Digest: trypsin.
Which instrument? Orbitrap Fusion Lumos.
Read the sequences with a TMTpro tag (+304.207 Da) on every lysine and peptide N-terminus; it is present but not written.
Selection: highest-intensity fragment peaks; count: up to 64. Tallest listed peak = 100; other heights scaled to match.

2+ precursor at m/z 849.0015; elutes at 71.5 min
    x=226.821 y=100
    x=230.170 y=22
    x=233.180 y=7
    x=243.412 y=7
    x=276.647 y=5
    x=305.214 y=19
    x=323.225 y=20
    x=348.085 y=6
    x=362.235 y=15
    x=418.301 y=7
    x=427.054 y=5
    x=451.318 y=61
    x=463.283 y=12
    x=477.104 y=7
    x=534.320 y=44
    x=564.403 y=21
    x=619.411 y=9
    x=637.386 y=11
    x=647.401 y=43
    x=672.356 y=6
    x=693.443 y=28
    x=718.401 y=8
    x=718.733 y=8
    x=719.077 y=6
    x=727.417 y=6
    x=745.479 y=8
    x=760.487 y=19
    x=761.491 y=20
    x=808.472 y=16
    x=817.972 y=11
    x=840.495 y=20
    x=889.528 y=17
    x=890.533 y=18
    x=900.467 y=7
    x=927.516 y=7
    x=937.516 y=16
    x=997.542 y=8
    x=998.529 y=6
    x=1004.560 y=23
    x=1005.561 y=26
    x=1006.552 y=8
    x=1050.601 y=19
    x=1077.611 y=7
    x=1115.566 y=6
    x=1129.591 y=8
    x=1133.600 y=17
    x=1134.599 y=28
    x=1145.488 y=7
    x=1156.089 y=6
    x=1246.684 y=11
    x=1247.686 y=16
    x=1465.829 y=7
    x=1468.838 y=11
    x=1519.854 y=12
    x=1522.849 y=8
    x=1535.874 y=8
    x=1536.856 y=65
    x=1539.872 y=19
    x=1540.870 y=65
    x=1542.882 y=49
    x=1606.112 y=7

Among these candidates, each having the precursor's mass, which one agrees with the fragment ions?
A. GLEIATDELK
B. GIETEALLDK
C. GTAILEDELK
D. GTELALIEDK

C, that is, GTAILEDELK. Count of matched b and y ions: 9 for A, 3 for B, 15 for C and 6 for D.

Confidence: 99%
Matched peaks: y1 451.318, y2 564.403, y3 693.443, y4 808.472, y5 937.516, y6 1050.601, b1 362.235, b2 463.283, b3 534.320, b4 647.401, b5 760.487, b6 889.528, b7 1004.560, b8 1133.600, b9 1246.684, a4 619.411, parent-NH3^2 840.495, tag ion 305.214, b6 M+1 890.533, b7 M+1 1005.561, b9 M+1 1247.686